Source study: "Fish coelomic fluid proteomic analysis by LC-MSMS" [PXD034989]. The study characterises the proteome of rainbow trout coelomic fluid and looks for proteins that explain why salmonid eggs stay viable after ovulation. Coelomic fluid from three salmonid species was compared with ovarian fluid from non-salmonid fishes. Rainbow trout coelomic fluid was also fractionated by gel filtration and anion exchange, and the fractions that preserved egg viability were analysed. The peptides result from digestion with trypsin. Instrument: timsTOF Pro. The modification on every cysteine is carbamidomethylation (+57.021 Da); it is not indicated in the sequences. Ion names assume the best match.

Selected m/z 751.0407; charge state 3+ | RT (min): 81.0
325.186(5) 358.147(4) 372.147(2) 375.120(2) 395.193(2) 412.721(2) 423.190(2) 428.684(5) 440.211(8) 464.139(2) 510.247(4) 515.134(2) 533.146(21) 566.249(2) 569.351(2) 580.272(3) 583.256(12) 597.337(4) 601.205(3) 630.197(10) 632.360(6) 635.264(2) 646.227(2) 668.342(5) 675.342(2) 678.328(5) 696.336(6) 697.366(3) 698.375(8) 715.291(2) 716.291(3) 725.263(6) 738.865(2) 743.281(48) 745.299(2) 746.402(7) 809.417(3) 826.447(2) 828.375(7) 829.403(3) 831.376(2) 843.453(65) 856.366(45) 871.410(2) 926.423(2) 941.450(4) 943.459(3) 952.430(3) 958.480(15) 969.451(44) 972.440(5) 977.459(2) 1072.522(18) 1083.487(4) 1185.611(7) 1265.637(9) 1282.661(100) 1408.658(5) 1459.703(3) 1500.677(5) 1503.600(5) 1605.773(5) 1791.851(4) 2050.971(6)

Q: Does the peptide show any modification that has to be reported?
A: None.

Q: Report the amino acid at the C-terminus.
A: K = lysine.

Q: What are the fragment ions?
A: 632.360 y6 | 746.402 y7 +N | 843.453 y8 +P | 958.480 y9 +D | 1072.522 y10 +N | 1185.611 y11 +L | 1282.661 y12 +P | 698.375 y13++ +L | 533.146 b4 | 630.197 b5 +P | 743.281 b6 +I | 856.366 b7 +L | 969.451 b8 +L | 1408.658 b12 | 941.450 y9-NH3 | 1265.637 y12-NH3 | 515.134 b4-H2O | 715.291 a6 | 828.375 a7 | 325.186 PLN internal | 440.211 PLND internal | 583.256 PDCPI internal | 696.336 PDCPIL internal

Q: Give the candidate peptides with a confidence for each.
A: CPDCPILLPLNDPNGLESVK - confident

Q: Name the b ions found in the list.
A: b4, b5, b6, b7, b8 and b12.

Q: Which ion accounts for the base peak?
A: The m/z 1282.661 peak is y12, meaning the last 12 residues (PLNDPNGLESVK), charge 1+.

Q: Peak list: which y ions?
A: y6, y7, y8, y9, y10, y11, y12 and y13.

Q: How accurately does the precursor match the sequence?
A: The computed m/z is 751.0414; the error is therefore -1.0 ppm.